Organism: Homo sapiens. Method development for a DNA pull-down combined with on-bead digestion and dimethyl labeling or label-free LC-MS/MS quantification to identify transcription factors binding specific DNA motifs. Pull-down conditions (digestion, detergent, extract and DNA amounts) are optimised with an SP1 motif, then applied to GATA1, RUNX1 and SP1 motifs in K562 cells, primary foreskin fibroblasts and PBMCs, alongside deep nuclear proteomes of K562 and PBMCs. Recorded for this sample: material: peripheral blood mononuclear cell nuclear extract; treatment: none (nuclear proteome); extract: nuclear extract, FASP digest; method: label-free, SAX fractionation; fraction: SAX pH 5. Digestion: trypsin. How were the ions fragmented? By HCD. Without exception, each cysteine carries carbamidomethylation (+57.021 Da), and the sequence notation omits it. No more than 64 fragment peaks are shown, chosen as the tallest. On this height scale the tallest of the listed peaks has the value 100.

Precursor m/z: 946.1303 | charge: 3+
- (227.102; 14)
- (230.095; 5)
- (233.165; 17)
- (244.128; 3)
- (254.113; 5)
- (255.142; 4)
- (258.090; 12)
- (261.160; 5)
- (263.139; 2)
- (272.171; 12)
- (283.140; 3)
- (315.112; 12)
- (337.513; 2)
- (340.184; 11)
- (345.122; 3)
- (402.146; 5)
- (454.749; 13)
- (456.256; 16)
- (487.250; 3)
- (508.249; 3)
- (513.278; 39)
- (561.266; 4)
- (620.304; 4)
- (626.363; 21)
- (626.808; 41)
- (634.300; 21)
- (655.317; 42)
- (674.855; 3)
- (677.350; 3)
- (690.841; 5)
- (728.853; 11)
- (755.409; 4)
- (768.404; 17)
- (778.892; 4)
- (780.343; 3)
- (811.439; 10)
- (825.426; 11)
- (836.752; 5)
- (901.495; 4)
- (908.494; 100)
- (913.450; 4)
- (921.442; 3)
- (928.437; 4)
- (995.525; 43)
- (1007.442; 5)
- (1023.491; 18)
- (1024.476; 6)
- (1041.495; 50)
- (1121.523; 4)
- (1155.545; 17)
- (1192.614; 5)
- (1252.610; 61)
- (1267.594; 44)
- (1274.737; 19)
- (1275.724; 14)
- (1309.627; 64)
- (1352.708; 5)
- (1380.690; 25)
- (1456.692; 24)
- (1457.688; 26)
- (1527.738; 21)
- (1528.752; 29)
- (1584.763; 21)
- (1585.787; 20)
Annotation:
908.494: y9
1309.627: y13
1252.610: y12
1041.495: b9
1267.594: b11
995.525: y10
655.317: b5
626.808: y12^2
513.278: y5
1528.752: b13+i
1457.688: y14+i
1380.690: b12
1456.692: y14
634.300: b11^2
1527.738: b13
626.363: y6
1584.763: b14
1023.491: b9-H2O
1155.545: y11
233.165: a2
768.404: b6
456.256: y4
227.102: int EP
454.749: y9^2
315.112: int GPC
258.090: int PC
272.171: y2
728.853: y14^2
340.184: int PEI
825.426: b7
811.439: y8
1024.476: b9-NH3
690.841: b12^2
261.160: b2
230.095: int PC-CO
402.146: int GPCS
255.142: y2-NH3
561.266: b10-NH3^2
1121.523: b10-NH3
508.249: int EQHL
283.140: int PGQ
345.122: int PCS
Peptide: IFEQHLGSEPEIFGPCSPGQLGPSPR (confidence 99%)
Formula: C126H190N34O39S; Mass error: +1.4 ppm; Backbone bonds with an ion: 17 of 25; Order taken from the database: I1-F2, E3-H5, S8-E9, P10-E11, G19-Q20, P23-S24, P25-R26